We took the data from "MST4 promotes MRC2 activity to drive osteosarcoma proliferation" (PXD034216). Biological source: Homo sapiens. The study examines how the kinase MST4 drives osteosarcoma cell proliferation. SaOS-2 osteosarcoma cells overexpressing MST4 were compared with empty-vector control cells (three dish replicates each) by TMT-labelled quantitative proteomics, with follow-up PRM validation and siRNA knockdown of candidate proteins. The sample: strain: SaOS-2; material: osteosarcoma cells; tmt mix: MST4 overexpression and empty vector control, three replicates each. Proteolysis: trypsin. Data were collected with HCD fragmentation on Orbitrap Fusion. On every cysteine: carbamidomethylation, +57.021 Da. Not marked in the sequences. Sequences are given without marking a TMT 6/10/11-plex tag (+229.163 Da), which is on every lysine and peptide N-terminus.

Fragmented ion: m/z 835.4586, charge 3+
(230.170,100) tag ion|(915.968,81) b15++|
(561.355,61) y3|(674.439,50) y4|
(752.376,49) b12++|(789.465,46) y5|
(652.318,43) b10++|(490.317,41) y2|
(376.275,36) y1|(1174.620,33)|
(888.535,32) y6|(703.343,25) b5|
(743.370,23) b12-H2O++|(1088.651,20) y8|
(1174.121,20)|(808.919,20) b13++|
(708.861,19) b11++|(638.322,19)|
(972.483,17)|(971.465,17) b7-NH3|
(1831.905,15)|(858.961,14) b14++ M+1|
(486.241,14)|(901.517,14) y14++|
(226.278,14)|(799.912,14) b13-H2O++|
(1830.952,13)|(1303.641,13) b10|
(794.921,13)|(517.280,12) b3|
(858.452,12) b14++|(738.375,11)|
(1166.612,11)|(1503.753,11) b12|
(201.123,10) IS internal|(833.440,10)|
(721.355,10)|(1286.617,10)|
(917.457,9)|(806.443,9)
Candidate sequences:
1. TGEADREVSEISIVDIANK (confidence 0.99)
PTMs: only the fixed ones
Molecular formula: C101[13C]8H184N26[15N]2O38
Theoretical neutral mass: 2503.3535 Da
Intensity explained: 77%
Bonds covered: 11 of 18
Source protein: Golgin subfamily B member 1 (GOLGB1, Q14789)
Protein positions: 517-535
Protein's organism: Homo sapiens
Stretches of unproven order: T1-E3, A4-D5, R6-E10